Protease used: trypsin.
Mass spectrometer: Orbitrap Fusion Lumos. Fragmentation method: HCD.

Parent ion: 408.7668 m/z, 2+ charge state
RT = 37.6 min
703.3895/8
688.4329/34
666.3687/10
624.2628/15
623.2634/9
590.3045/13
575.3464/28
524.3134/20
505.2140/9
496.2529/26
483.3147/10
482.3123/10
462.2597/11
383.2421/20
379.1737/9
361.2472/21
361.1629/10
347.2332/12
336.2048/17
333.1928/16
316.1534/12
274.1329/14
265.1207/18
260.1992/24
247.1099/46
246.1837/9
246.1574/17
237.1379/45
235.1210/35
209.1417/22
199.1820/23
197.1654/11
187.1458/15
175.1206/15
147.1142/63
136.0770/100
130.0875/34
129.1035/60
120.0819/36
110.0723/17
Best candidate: KLLDSLK
Match confidence: confident, 99%
Modifications: none; Theoretical neutral mass: 815.5117 Da; Cleavages seen: 6 of 6; Protein: Chromodomain-helicase-DNA-binding protein 8 (CHD8, Q9HCK8); Precursor neutral mass: 815.519 Da; Order taken from the database: none
Peak annotations:
y1-H2O 129.1035
y1-NH3 130.0875
y1 147.1142
y2 260.1992
int. LDS 316.1534
y6-NH3²⁺ 336.2048
y3 347.2332
y4 462.2597
y5 575.3464
y6 688.4329